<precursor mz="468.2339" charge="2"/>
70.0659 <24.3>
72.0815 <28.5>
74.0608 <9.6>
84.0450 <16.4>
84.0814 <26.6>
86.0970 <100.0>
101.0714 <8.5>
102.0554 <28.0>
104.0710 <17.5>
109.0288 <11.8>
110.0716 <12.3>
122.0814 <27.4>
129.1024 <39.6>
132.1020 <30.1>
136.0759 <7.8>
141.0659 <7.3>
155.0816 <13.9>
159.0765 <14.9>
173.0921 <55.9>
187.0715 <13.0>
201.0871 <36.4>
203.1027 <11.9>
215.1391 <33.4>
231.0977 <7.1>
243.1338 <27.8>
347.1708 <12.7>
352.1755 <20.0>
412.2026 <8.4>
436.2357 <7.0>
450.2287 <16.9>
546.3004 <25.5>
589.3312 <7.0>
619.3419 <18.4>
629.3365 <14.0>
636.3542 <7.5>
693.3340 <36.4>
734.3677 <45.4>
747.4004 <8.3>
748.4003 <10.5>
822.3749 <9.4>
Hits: {"LEM(ox)GNRSL": "high"}
Mods: oxidation on M3
Molecular formula: C37H66N12O14S
Precursor error: -1.0 ppm
Explained intensity: 40%
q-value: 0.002
From protein: PAS domain-containing serine/threonine-protein kinase (PASK, Q96RG2)
Position in protein: 1281-1288
Species: Homo sapiens
Residues whose order the peaks leave open: G4-S7
Fragment ions:
imm. L/I 86.0970
y6+ 693.3340
a2+ 215.1391
y1+ 132.1020
imm. E 102.0554
b2+ 243.1338
y5+ 546.3004
imm. E-H2O 84.0450
y6-CH4SO+ 629.3365
y6++ 347.1708
y7+ 822.3749
prec-CH4SO++ 436.2357

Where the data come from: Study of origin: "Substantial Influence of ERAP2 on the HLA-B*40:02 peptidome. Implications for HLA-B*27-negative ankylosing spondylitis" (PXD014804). The analysed material came from Homo sapiens. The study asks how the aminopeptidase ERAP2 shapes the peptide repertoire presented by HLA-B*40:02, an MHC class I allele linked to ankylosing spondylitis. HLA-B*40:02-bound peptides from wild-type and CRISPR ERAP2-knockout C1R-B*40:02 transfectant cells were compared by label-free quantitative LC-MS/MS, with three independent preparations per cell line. Sample details: strain: HMy2.C1R transfected with HLA-B*40:02; material: B lymphoblastoid cells; extract: HLA class I-bound peptides (W6/32 immunoaffinity, acid elution). The spectra come from peptides that were not subjected to protease digestion. Which instrument and fragmentation? Q Exactive and HCD.